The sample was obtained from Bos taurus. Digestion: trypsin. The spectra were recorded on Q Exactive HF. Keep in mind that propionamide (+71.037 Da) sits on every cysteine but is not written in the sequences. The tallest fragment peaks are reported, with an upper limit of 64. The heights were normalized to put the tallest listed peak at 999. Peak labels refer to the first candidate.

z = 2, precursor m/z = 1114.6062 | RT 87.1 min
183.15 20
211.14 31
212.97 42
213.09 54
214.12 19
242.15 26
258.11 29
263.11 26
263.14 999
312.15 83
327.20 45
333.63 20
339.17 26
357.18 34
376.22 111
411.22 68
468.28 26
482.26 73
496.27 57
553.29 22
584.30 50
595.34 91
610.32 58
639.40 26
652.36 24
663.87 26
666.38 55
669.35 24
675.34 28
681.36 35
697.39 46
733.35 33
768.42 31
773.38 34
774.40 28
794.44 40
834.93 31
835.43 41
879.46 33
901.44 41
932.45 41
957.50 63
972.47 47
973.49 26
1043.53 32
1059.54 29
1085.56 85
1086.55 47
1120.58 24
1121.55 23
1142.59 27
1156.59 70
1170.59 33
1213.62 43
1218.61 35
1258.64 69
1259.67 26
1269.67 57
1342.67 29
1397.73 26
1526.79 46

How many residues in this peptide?
Its length is 21 residues.

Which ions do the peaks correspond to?
263.14 y2 +PF
376.22 y3 +L
496.27 b5
595.34 b6 +V
666.38 b7 +A
794.44 b8 +Q
957.50 b9 +Y
1085.56 b10 +Q
1156.59 b11 +A
1269.67 b12 +L
1397.73 b14 +GA
1526.79 b15 +E
468.28 a5
183.15 LP-CO internal
211.14 LP internal
213.09 PD internal
214.12 NV internal
242.15 ALG internal
258.11 GAE internal
312.15 PDV internal
327.20 LNV internal
339.17 ELN-H2O internal
357.18 ELN internal
411.22 PDVV internal
482.26 PDVVA internal
610.32 PDVVAQ internal

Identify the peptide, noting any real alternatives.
{"ALPDVVAQYQALGAELNVLPF": "secure"}

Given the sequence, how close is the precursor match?
From the calculated m/z, 1114.6017, an error of +4.0 ppm follows.

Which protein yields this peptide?
10-formyltetrahydrofolate dehydrogenase (ALDH1L1, E1BMG9), residues 65 to 85.